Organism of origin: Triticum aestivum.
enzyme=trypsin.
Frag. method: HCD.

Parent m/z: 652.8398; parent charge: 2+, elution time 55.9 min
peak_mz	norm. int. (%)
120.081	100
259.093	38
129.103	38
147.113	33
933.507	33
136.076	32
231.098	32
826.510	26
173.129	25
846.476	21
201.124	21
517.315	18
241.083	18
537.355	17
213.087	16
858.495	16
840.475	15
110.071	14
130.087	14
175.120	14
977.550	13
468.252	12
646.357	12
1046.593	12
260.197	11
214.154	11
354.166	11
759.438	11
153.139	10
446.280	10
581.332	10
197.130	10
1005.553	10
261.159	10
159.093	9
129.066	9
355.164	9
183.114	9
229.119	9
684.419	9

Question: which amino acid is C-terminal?
Lysine, i.e. K.

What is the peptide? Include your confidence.
EELSSLEAWIK
Posterior probability: 0.99
Lower-ranked matches: none found

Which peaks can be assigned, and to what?
129.103 y1-H2O | 130.087 y1-NH3 | 147.113 y1 | 159.093 immonium W | 231.098 a2 | 241.083 b2-H2O | 259.093 b2 | 260.197 y2 | 354.166 b3-H2O | 446.280 y3 | 517.315 y4 | 646.357 y5 | 759.438 y6 | 846.476 y7 | 933.507 y8 | 1046.593 y9
Likely co-fragmented peptide: GRPIIFSSFQPDAALLVK (3+, m/z 653.71): 537.355 b5 | 684.419 b6 | 826.510 y8 | 1005.553 b9